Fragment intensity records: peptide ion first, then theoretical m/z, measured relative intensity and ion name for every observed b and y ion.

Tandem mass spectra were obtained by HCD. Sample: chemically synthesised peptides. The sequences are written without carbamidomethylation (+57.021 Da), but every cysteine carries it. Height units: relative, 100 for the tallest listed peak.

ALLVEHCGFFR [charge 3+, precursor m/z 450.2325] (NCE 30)
175.1190 15 y1
185.1284 44 b2
298.2125 5 b3
322.1874 9 y2
412.1870 95 y6^2
469.2558 5 y3
476.7083 30 y7^2
526.2426 70 y8^2
582.7845 100 y9^2
639.3266 8 y10^2
686.3079 85 y5
823.3668 53 y6
952.4094 59 y7
1051.4778 7 y8

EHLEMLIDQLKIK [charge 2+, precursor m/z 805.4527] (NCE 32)
147.1128 12 y1
260.1969 15 y2
267.1088 100 b2
380.1928 52 b3
388.2918 15 y3
501.3759 7 y4
509.2354 27 b4
629.4344 19 y5
640.2759 16 b5
672.4020 3 y11^2
732.4000 3 b12^2
740.9315 16 y12^2
744.4614 20 y6
753.3600 22 b6
857.5455 27 y7
866.4440 8 b7
970.6295 25 y8
981.4710 7 b8
1101.6700 30 y9
1109.5295 11 b9
1222.6136 10 b10
1230.7126 44 y10
1343.7966 36 y11

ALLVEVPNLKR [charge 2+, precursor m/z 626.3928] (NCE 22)
175.1190 3 y1
185.1284 15 b2
298.2125 39 b3
397.2809 22 b4
428.2560 4 y7^2
477.7902 39 y8^2
526.3235 20 b5
534.3322 65 y9^2
590.8743 3 y10^2
625.3920 20 b6
627.3937 100 y5
726.4621 28 y6
855.5047 63 y7
954.5731 33 y8
1067.6571 8 y9

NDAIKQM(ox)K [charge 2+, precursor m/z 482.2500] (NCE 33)
147.1128 25 y1
230.0771 100 b2
294.1482 19 y2
301.1143 77 b3
332.1965 8 y5^2
367.7151 28 y6^2
414.1983 8 b4
422.2068 25 y3
425.2286 28 y7^2
550.3018 69 y4
663.3858 40 y5
734.4229 38 y6
849.4499 13 y7

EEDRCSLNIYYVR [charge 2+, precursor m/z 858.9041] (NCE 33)
175.1190 65 y1
259.0925 4 b2
274.1874 11 y2
437.2507 18 y3
502.7087 13 b8^2
530.2205 14 b4
559.2507 12 b9^2
600.3140 26 y4
640.7824 3 b10^2
672.3481 96 y10^2
690.2512 3 b5
713.3981 11 y5
729.8616 100 y11^2
794.3828 34 y12^2
827.4410 26 y6
890.3672 5 b7
940.5251 15 y7
1004.4102 22 b8
1027.5571 26 y8
1117.4943 19 b9
1187.5878 30 y9
1280.5576 17 b10
1443.6208 11 b11
1542.6893 10 b12

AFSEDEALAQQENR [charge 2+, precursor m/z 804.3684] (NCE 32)
175.1190 10 y1
219.1128 27 b2
289.1619 19 y2
306.1448 10 b3
418.2045 12 y3
435.1874 2 b4
546.2631 26 y4
550.2144 4 b5
674.3217 39 y5
679.2570 4 b6
745.3588 100 y6
750.2941 6 b7
858.4428 60 y7
863.3781 2 b8
929.4799 50 y8
1058.5225 27 y9
1173.5494 32 y10
1302.5920 13 y11
1389.6240 28 y12

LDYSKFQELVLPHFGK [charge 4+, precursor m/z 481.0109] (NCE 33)
147.1128 3 y1
204.1343 6 y2
229.1183 22 b2
244.6344 4 y4^2
293.1608 21 y5^2
349.7029 7 y6^2
351.2027 30 y3
392.1816 4 b3
399.2371 1 y7^2
488.2616 26 y4
506.2427 2 b8^2
585.3143 100 y5
592.3103 1 b15^3
657.8639 1 y11^2
698.3984 30 y6
721.9114 2 y12^2
765.4274 6 y13^2
797.4669 23 y7
910.5509 6 y8
1011.4782 8 b8
1039.5935 4 y9
1314.7205 2 y11

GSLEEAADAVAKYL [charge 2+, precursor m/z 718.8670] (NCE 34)
132.1019 26 y1
145.0608 9 b2
258.1448 55 b3
295.1652 100 y2
387.1874 20 b4
423.2602 96 y3
494.2973 71 y4
516.2300 7 b5
593.3657 19 y5
658.3043 17 b7
664.4028 20 y6
773.3312 10 b8
779.4298 22 y7
844.3683 14 b9
850.4669 25 y8
921.5040 28 y9
943.4367 14 b10
1014.4738 6 b11
1050.5466 26 y10
1179.5892 22 y11
1305.6321 9 b13